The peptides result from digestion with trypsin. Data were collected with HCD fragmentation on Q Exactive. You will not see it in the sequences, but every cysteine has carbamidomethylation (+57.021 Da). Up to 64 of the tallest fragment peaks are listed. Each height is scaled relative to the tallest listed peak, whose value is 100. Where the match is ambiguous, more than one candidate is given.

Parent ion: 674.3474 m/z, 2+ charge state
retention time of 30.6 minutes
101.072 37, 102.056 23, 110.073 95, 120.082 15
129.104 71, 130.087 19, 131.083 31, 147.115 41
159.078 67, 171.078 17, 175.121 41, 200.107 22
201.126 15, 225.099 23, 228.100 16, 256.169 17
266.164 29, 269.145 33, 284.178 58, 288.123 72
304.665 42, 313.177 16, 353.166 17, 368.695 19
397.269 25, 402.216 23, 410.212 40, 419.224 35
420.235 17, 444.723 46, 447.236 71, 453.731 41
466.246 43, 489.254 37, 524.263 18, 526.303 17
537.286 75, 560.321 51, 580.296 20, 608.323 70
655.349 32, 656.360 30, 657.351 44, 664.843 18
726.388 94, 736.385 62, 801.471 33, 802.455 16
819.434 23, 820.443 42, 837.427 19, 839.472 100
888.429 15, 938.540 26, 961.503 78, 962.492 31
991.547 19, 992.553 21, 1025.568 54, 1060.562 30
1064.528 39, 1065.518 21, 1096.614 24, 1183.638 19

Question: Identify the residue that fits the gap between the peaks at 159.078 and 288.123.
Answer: Taking the difference yields 129.045, in agreement with glutamate (E), residue mass 129.043.

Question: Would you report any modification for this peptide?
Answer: No, nothing to report.

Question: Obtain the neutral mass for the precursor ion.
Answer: Evaluating 2 × (m/z − 1.00728) gives 1346.680 Da.

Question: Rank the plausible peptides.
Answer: SAEVCQLLGSQR [99%]

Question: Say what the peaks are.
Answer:
y8	961.503
b3	288.123
y4	447.236
b2	159.078
y5	560.321
y1	175.121
imm(Q)	101.072
y7	801.471
a2	131.083
y9	1060.562
imm(E)	102.056

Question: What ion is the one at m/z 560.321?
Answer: The ion y5 accounts for m/z 560.321: the last 5 residues (LGSQR), charge 1+.

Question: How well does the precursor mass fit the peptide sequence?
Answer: Error +14.1 ppm vs. calculated m/z 674.3379.